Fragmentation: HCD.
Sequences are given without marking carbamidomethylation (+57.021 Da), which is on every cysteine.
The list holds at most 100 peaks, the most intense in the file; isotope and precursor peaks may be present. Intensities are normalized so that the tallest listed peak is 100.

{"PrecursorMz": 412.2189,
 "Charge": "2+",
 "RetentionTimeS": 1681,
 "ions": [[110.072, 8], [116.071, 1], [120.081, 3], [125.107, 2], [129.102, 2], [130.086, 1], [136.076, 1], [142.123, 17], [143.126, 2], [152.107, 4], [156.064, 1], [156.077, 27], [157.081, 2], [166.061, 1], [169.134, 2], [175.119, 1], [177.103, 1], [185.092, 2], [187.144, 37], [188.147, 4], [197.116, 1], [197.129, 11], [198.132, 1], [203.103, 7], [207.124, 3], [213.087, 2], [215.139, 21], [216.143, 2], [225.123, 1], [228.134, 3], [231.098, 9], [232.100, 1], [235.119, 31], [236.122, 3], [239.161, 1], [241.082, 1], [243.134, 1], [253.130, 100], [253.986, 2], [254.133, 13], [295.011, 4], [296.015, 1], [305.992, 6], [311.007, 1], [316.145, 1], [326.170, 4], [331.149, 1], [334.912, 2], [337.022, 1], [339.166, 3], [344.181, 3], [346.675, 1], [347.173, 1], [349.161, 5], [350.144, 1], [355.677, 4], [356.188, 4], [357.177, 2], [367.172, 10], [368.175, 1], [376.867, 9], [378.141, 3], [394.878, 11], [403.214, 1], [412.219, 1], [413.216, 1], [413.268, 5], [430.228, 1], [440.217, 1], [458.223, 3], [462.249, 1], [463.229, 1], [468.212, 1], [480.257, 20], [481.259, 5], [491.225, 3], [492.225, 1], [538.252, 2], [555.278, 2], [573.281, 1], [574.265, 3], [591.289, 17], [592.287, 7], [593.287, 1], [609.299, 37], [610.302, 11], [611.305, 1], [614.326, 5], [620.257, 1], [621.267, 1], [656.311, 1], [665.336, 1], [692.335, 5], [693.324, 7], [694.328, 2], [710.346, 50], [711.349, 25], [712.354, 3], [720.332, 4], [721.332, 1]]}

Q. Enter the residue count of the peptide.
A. 7 amino acid residues.

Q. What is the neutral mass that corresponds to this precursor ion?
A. 822.423 Da [(m/z − 1.00728) × 2].

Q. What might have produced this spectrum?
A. ITELNPH, probability 99%

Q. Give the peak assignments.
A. y1 156.077; y2 253.130; y3 367.172; y4 480.257; y5 609.299; y6 710.346; y6^2 355.677; b2 215.139; b3 344.181; y2-H2O 235.119; y3-H2O 349.161; y3-NH3 350.144; y4-H2O 462.249; y4-NH3 463.229; y5-H2O 591.289; y6-H2O 692.335; y6-NH3 693.324; y6-H2O^2 346.675; b2-H2O 197.129; b3-H2O 326.170; a2 187.144; p-H2O^2 403.214; p^2 412.219; int TE-CO 203.103; int TE-H2O 213.087; int EL-H2O 225.123; int LN 228.134; int TE 231.098; int EL 243.134; int ELN-H2O 339.166; int ELN 357.177; int TELN 458.223; imm(H) 110.072; y1 iso1 157.081; a2 iso1 188.147; b2-H2O iso1 198.132; b2 iso1 216.143; int TE iso1 232.100; y2-H2O iso1 236.122; y2 iso1 254.133; y6-H2O^2 iso1 347.173; y3 iso1 368.175; y4 iso1 481.259; y5-H2O iso1 592.287; y5-H2O iso2 593.287; y5 iso1 610.302; y5 iso2 611.305; y6-NH3 iso1 694.328; y6 iso1 711.349; y6 iso2 712.354

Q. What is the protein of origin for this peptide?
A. Polycomb complex protein BMI-1 (BMI1, P35226), residues 9 to 15; it is shared, with other genes numbering 1.

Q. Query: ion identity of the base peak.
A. Peak m/z 253.130 -> y2: the last 2 residues (PH), charge 1+.

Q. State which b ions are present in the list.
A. b2 and b3.

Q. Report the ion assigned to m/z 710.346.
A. m/z 710.346 is identified as y6, representing the last 6 residues (TELNPH), charge 1+.